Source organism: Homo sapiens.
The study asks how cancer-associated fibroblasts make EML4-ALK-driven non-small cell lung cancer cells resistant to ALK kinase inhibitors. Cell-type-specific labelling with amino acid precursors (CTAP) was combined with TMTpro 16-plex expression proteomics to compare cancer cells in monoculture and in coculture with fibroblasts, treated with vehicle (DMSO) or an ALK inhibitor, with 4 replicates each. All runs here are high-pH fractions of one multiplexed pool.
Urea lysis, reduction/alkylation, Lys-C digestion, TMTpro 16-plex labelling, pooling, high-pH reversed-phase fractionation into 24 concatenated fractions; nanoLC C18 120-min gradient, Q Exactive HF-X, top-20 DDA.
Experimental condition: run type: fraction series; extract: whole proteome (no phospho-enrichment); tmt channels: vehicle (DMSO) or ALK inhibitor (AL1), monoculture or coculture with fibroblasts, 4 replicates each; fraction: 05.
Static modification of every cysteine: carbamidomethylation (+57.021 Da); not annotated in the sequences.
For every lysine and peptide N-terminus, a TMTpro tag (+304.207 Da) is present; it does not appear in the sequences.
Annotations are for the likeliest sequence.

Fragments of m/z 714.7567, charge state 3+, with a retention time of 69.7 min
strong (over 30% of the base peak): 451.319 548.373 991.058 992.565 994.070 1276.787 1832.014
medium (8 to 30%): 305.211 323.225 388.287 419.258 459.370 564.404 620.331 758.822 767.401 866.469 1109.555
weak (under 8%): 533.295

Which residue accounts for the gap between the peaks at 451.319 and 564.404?
Between the peaks lies a gap of 113.085, matching leucine or isoleucine (L/I), for which the residue mass is 113.084.

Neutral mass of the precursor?
From (m/z − 1.00728) × 3 we get 2141.248 Da.

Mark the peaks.
451.319 (y1) | 564.404 (y2) | 1276.787 (y8) | 419.258 (b1) | 533.295 (b2) | 620.331 (b3) | 767.401 (b4) | 866.469 (b5) | 1109.555 (b7)

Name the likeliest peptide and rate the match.
  NNSFVNEIISRIK (confidence 0.99)

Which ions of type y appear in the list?
y1, y2 and y8.

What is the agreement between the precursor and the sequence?
m/z (calc) = 714.7557; error = +1.3 ppm.